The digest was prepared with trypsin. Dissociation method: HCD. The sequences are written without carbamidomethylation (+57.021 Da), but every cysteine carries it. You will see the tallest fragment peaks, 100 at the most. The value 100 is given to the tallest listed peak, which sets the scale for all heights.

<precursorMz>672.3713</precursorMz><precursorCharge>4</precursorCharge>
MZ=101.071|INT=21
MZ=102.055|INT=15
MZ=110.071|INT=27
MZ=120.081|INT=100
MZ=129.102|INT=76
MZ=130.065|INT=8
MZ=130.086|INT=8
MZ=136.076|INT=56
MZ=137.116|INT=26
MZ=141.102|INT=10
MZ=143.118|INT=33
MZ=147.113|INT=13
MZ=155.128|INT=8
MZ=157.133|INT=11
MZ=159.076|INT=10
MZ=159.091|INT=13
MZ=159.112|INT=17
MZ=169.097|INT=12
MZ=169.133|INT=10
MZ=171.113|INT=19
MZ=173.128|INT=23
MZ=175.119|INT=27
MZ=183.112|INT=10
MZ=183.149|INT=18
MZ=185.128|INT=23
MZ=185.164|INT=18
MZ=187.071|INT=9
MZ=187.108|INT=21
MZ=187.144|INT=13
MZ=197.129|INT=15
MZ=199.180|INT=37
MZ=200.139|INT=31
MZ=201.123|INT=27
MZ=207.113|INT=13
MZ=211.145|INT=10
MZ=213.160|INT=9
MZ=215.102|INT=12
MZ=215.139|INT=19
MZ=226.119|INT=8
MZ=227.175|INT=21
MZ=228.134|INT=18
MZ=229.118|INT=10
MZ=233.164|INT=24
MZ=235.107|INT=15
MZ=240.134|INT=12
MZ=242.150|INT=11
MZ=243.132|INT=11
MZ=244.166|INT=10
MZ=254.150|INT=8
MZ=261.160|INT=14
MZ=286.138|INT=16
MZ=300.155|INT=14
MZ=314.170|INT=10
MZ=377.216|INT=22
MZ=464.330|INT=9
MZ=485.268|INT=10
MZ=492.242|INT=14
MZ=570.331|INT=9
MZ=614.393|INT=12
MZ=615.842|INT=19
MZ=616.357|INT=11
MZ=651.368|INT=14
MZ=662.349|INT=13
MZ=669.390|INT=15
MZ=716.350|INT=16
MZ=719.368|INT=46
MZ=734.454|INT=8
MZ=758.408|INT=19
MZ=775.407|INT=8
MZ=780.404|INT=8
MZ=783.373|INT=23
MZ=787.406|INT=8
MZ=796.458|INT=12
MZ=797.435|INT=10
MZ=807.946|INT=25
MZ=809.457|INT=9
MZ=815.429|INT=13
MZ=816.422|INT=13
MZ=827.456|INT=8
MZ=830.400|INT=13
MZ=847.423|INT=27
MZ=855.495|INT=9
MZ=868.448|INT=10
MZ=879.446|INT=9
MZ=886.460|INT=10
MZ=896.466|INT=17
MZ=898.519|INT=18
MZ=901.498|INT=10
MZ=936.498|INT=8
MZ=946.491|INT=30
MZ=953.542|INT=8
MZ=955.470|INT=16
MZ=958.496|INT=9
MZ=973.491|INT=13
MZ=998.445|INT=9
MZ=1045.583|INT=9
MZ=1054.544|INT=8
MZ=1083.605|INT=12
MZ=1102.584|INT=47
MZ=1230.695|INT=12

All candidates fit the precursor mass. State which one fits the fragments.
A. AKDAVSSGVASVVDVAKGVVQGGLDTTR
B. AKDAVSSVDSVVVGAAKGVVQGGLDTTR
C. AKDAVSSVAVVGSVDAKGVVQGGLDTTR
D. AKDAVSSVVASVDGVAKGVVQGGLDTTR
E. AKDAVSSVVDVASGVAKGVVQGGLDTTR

Candidate A. Matched ions (b and y): 21 for A, 15 for B, 15 for C, 15 for D and 15 for E.

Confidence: very high, 99%
Peak labels:
y11: 1102.584
y7: 719.368
b2: 200.139
y9: 946.491
y8: 847.423
y1: 175.119
y16^2+: 807.946
y3: 377.216
Q immonium: 101.071
y15^2+: 758.408
y12^2+: 615.842
internal GVA: 228.134
internal DAV: 286.138
b8: 716.350
b11-H2O: 955.470
y13^2+: 651.368
y4: 492.242
y6: 662.349
b11: 973.491
b9: 815.429
y8-NH3: 830.400
y12: 1230.695
b10-H2O: 868.448
b10: 886.460
internal VVD: 314.170
b2-NH3: 183.112
b5: 485.268
y10: 1045.583
y19^2+: 936.498
b12-H2O: 1054.544